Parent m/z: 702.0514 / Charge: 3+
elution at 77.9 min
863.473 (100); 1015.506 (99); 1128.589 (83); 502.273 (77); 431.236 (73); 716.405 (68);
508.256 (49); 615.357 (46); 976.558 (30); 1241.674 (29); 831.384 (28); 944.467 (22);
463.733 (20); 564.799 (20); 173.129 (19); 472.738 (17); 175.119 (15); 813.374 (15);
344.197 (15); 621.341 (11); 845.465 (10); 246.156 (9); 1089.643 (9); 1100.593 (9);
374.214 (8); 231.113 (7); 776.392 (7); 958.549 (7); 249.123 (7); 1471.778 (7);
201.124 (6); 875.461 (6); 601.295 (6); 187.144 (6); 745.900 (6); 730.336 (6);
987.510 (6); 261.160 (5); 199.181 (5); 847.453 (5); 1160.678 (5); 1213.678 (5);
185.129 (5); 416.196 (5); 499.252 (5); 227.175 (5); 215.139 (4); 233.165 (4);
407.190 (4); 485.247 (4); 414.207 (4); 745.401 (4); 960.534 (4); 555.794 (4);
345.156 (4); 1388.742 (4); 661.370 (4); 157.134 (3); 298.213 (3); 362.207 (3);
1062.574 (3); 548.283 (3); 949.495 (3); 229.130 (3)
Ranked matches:
1. N[+0.9840]RITDETLALLFTLAGQAR | 98%
Modifications: deamidation on N1; Theoretical neutral mass: 2103.1324 Da; Precursor mass error: -0.0 ppm; Intensity explained: 94%; Protein match: Glucose-6-phosphate isomerase (pgi, A0A367PP89); Protein positions: 53-71; Neutral mass: 2103.132 Da; Residues whose order the peaks leave open: N1-D5
Ions assigned:
863.473 (100) (y8); 1015.506 (99) (b9); 1128.589 (83) (b10); 502.273 (77) (y5); 431.236 (73) (y4); 716.405 (68) (y7);
508.256 (49) (b9 2+); 615.357 (46) (y6); 976.558 (30) (y9); 1241.674 (29) (b11); 831.384 (28) (b7); 944.467 (22) (b8);
463.733 (20) (b8-H2O 2+); 564.799 (20) (b10 2+); 173.129 (19) (n/a); 472.738 (17) (b8 2+); 175.119 (15) (y1); 813.374 (15) (b7-H2O);
344.197 (15) (internal LFT-H2O); 621.341 (11) (b11 2+); 845.465 (10) (y8-H2O); 246.156 (9) (y2); 1089.643 (9) (y10); 1100.593 (9) (a10);
374.214 (8) (y3); 231.113 (7) (internal FT-H2O); 776.392 (7) (n/a); 958.549 (7) (y9-H2O); 249.123 (7) (internal FT); 1471.778 (7) (b13-H2O);
201.124 (6) (n/a); 875.461 (6) (n/a); 601.295 (6) (b5); 187.144 (6) (internal IT-CO); 745.900 (6) (b13 2+ isotope); 730.336 (6) (b6);
987.510 (6) (a9); 261.160 (5) (internal LF); 199.181 (5) (internal LL-CO); 847.453 (5) (n/a); 1160.678 (5) (y11); 1213.678 (5) (a11);
185.129 (5) (internal LA); 416.196 (5) (b7 2+); 499.252 (5) (b9-H2O 2+); 227.175 (5) (internal LL); 215.139 (4) (internal IT); 233.165 (4) (internal LF-CO);
407.190 (4) (b7-H2O 2+); 485.247 (4) (y5-NH3); 414.207 (4) (y4-NH3); 745.401 (4) (b13 2+); 960.534 (4) (n/a); 555.794 (4) (b10-H2O 2+);
345.156 (4) (n/a); 1388.742 (4) (b12); 661.370 (4) (n/a); 157.134 (3) (internal LA-CO); 298.213 (3) (internal LAL); 362.207 (3) (internal LFT);
1062.574 (3) (n/a); 548.283 (3) (n/a); 949.495 (3) (n/a); 229.130 (3) (y2-NH3)

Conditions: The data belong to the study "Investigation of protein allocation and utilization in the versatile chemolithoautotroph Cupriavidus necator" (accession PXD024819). This sample is of Cupriavidus necator H16 origin. Sample conditions: strain: H16 (DSM 428); genome: GCA_000009285.2; material: whole cells; setting: chemostat steady state; medium: minimal medium, ammonium limitation (fructose carbon source); dilution rate: 0.25 per hour. Proteins were digested with trypsin. The instrument was Q Exactive HF, and the fragmentation method was HCD.